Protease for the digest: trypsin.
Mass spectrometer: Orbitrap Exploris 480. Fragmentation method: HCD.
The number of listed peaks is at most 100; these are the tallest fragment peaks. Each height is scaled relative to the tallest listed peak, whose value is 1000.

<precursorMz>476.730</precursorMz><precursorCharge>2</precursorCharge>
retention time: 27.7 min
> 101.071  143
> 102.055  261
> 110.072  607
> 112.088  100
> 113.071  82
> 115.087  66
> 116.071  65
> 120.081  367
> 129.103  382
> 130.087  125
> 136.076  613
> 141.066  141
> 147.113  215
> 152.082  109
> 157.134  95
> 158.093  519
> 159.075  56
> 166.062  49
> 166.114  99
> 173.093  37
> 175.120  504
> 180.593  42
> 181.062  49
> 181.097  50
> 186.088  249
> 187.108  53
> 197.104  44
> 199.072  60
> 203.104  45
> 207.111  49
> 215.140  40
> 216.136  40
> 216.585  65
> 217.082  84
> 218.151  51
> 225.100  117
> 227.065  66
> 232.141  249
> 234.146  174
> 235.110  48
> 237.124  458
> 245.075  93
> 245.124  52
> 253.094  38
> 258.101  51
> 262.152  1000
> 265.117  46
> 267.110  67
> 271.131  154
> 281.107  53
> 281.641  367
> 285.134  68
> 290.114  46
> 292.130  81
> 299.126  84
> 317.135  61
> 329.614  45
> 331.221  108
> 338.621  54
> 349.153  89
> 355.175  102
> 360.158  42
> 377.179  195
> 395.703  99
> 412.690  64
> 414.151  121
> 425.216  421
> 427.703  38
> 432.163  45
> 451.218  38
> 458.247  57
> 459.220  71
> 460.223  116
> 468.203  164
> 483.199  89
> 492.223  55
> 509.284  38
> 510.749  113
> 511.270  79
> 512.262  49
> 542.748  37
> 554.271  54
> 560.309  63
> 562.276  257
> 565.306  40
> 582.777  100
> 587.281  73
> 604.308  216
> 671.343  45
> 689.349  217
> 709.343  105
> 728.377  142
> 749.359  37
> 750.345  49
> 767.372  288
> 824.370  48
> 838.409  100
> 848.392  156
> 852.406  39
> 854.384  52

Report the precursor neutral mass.
951.445 Da, where the mass equals 2 times (m/z − 1.00728).

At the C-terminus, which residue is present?
Arginine (R).

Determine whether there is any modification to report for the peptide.
No, none to report.

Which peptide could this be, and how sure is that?
NAYQVDSR [99%]

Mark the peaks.
101.071 (Q immonium) | 112.088 (R-NH3 immonium) | 136.076 (Y immonium) | 158.093 (a_2) | 175.120 (y_1) | 186.088 (b_2) | 245.124 (y_2-NH3) | 262.152 (y_2) | 349.153 (b_3) | 377.179 (y_3) | 459.220 (y_4-NH3) | 587.281 (y_5-NH3) | 604.308 (y_5) | 749.359 (y_6-H2O) | 750.345 (y_6-NH3) | 767.372 (y_6) | 838.409 (y_7)

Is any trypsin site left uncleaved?
Missed cleavages: none.